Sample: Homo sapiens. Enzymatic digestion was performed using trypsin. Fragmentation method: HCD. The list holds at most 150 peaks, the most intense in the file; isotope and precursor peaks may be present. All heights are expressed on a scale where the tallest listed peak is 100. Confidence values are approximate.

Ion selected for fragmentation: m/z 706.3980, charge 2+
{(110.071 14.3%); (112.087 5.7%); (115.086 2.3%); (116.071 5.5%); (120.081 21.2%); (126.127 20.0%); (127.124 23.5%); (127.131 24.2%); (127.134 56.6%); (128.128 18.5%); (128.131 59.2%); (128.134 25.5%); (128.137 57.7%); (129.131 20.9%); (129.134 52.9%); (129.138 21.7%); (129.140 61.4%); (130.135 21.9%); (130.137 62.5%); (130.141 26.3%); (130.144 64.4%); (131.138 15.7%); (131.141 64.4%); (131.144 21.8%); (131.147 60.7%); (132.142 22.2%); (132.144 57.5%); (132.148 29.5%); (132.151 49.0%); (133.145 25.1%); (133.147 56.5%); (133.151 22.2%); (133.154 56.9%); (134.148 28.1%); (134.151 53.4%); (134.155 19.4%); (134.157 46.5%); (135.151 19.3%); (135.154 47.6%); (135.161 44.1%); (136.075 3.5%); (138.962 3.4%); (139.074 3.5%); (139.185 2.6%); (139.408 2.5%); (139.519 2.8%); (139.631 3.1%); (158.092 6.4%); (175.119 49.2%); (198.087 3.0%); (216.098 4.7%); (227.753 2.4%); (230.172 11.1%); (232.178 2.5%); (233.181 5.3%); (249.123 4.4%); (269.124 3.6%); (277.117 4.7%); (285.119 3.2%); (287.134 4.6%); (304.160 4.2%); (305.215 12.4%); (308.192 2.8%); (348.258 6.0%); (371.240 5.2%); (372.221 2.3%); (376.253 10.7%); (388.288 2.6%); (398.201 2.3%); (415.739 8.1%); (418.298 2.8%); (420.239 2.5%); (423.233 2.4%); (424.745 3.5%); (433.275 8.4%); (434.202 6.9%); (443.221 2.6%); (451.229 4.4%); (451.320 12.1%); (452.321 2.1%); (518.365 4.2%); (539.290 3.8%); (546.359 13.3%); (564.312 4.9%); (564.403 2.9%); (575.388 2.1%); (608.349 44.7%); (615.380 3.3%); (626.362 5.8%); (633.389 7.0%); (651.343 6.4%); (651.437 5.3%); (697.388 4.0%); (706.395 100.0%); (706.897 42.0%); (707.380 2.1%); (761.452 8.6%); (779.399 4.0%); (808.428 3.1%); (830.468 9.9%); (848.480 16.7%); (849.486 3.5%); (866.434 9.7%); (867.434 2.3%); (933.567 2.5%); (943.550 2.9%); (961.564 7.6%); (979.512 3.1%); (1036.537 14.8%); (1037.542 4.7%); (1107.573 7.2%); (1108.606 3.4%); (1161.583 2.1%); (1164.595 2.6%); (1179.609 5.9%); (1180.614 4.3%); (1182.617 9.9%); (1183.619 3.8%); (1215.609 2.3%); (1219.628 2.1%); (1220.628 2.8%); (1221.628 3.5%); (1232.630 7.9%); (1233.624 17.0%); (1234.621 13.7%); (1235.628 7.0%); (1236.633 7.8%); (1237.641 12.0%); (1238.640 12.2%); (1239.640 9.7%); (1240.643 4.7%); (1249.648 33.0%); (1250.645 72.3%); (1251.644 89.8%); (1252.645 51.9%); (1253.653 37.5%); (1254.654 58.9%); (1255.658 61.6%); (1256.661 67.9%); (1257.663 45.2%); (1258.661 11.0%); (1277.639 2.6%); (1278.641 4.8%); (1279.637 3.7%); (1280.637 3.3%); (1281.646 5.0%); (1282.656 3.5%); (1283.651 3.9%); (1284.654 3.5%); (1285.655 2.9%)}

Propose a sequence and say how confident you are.
[TMTpro]-AGLSQSLFER 99%

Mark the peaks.
112.09 = imm R-NH3, 120.08 = imm F, 126.13 = reporter ion, 127.12 = reporter ion, 127.13 = reporter ion, 127.13 = reporter ion, 128.13 = reporter ion, 128.13 = reporter ion, 128.13 = reporter ion, 128.14 = reporter ion, 129.13 = reporter ion, 129.13 = reporter ion, 129.14 = reporter ion, 129.14 = reporter ion, 130.14 = reporter ion, 130.14 = reporter ion, 130.14 = reporter ion, 130.14 = reporter ion, 131.14 = reporter ion, 131.14 = reporter ion, 131.14 = reporter ion, 131.15 = reporter ion, 132.14 = reporter ion, 132.14 = reporter ion, 132.15 = reporter ion, 132.15 = reporter ion, 133.15 = reporter ion, 133.15 = reporter ion, 133.15 = reporter ion, 133.15 = reporter ion, 134.15 = reporter ion, 134.15 = reporter ion, 134.16 = reporter ion, 134.16 = reporter ion, 135.15 = reporter ion, 135.15 = reporter ion, 135.16 = reporter ion, 158.09 = y1-NH3+, 175.12 = y1+, 287.13 = y2-NH3+, 304.16 = y2+, 305.22 = tag ion, 348.26 = a1+, 376.25 = b1+, 433.28 = b2+, 434.20 = y3-NH3+, 451.23 = y3+, 518.37 = a3+, 546.36 = b3+, 564.31 = y4+, 615.38 = b4-H2O+, 633.39 = b4+, 651.34 = y5+, 697.39 = p-H2O++, 706.40 = p++, 706.90 = p++ M+1, 761.45 = b5+, 779.40 = y6+, 830.47 = b6-H2O+, 848.48 = b6+, 849.49 = b6+ M+1, 866.43 = y7+, 867.43 = y7+ M+1, 933.57 = a7+, 943.55 = b7-H2O+, 961.56 = b7+, 979.51 = y8+, 1036.54 = y9+, 1037.54 = y9+ M+1, 1220.63 = b9-NH3+, 1221.63 = b9-NH3+ M+1